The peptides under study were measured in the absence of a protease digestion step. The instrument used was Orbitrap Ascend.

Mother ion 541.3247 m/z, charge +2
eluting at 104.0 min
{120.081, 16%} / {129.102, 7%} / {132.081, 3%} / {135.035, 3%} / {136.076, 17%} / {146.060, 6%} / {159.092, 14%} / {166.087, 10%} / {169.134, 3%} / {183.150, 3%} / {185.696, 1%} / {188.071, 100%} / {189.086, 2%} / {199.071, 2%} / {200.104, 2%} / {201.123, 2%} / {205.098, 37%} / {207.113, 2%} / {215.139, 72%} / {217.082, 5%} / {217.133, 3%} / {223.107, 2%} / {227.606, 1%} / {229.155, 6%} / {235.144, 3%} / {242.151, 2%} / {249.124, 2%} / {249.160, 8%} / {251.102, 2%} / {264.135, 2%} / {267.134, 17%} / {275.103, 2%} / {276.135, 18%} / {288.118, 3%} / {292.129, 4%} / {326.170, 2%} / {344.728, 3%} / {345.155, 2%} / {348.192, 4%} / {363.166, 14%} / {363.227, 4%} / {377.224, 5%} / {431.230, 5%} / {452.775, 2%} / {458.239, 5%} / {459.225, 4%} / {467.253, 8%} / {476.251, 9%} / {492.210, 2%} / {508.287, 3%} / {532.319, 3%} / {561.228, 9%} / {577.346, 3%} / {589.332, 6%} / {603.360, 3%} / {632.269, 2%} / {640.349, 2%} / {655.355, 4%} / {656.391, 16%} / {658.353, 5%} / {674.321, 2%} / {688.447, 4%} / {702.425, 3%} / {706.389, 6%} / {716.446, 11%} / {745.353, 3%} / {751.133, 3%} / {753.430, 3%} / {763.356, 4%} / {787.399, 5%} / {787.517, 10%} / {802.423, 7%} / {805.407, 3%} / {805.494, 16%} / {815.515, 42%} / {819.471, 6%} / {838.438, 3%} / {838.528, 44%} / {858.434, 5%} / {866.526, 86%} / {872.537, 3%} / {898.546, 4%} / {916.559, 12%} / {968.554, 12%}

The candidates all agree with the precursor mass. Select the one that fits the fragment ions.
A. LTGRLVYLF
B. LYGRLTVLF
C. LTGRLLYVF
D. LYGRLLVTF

D, namely LYGRLLVTF. Matched b and y ions by option: 4 for A, 5 for B, 4 for C and 8 for D.

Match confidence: 99%
Fragment assignments: 120.08 [immonium F] | 136.08 [immonium Y] | 166.09 [y_1] | 249.12 [y_2-H2O] | 249.16 [a_2] | 267.13 [y_2] | 348.19 [y_3-H2O] | 532.32 [precursor-H2O²⁺] | 603.36 [b_5] | 688.45 [a_6] | 716.45 [b_6] | 787.52 [a_7] | 805.49 [y_7] | 815.52 [b_7] | 898.55 [b_8-H2O] | 916.56 [b_8] | 968.55 [y_8]